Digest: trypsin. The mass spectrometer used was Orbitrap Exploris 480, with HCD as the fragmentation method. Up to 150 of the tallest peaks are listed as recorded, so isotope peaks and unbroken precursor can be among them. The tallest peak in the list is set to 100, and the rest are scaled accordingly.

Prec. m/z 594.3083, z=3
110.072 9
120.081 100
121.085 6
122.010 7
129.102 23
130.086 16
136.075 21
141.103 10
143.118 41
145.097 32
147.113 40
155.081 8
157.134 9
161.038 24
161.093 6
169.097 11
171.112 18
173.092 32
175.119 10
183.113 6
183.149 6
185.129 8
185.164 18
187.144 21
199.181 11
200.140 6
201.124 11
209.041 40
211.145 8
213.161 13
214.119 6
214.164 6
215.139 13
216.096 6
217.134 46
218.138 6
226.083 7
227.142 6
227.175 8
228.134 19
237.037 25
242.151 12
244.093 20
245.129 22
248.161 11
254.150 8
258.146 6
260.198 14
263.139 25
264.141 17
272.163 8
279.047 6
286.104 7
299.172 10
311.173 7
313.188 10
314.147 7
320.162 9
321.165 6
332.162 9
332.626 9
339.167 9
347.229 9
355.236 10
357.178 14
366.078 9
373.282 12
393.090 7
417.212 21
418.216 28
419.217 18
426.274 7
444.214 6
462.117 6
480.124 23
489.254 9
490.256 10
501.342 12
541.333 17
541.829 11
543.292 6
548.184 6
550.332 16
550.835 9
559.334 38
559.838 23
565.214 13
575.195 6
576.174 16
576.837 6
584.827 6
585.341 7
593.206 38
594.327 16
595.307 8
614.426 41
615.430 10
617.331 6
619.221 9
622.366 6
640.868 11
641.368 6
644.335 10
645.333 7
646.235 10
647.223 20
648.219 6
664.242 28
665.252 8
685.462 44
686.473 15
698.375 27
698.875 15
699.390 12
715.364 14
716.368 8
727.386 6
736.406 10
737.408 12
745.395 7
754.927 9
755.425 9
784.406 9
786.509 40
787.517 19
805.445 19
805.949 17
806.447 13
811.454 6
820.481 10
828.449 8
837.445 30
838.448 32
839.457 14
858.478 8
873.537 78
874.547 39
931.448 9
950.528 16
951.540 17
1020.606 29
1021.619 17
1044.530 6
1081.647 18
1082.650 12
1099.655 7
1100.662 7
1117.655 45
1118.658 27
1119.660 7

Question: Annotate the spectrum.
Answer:
147.11 → y1 +K
260.20 → y2 +L
373.28 → y3 +L
187.14 → y3²⁺
501.34 → y4 +Q
614.43 → y5 +L
685.46 → y6 +A
786.51 → y7 +T
873.54 → y8 +S
1020.61 → y9 +F
1117.66 → y10 +P
559.33 → y10²⁺
237.04 → b2 +SC[+45.9877]
366.08 → b3 +E
480.12 → b4 +N
664.24 → b6 +LA
129.10 → y1-H2O
130.09 → y1-NH3
1099.66 → y10-H2O
550.33 → y10-H2O²⁺
462.12 → b4-H2O
575.20 → b5-H2O
576.17 → b5-NH3
646.24 → b6-H2O
647.22 → b6-NH3
209.04 → a2
141.10 → AP-CO internal
145.10 → TA-CO internal
155.08 → TA-H2O internal
157.13 → LA-CO internal
169.10 → AP internal
173.09 → TA internal
185.13 → LA internal
199.18 → LL-CO internal
200.14 → NL-CO internal
216.10 → EN-CO internal
217.13 → PF-CO internal
226.08 → EN-H2O internal
227.18 → LL internal
228.13 → NL internal
242.15 → LQ internal
244.09 → EN internal
245.13 → PF internal
279.05 → C[+45.9877]E internal
299.17 → NLA internal
313.19 → ALQ internal
332.16 → PFS internal
339.17 → ENL-H2O internal
355.24 → LQL internal
357.18 → ENL internal
393.09 → C[+45.9877]EN internal
426.27 → ALQL internal
617.33 → PFSTAL internal
120.08 → imm F
121.09 → imm F iso1
218.14 → PF-CO internal iso1
550.84 → y10-H2O²⁺ iso1
559.84 → y10²⁺ iso1
615.43 → y5 iso1
787.52 → y7 iso1
874.55 → y8 iso1
1100.66 → y10-H2O iso1
1118.66 → y10 iso1
1119.66 → y10 iso2

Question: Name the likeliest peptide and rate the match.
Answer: SC[+45.9877]ENLAPFSTALQLLK - 99%

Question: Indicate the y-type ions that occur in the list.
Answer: y1, y2, y3, y4, y5, y6, y7, y8, y9 and y10.

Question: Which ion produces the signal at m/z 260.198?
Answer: That peak, m/z 260.198, is y2: the last 2 residues (LK), charge 1+.

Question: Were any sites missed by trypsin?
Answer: Count: 0.

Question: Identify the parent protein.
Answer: Aminoacyl tRNA synthase complex-interacting multifunctional protein 2 (Aimp2, Q32PX2), residues 305 to 320 (shared; other genes: 1).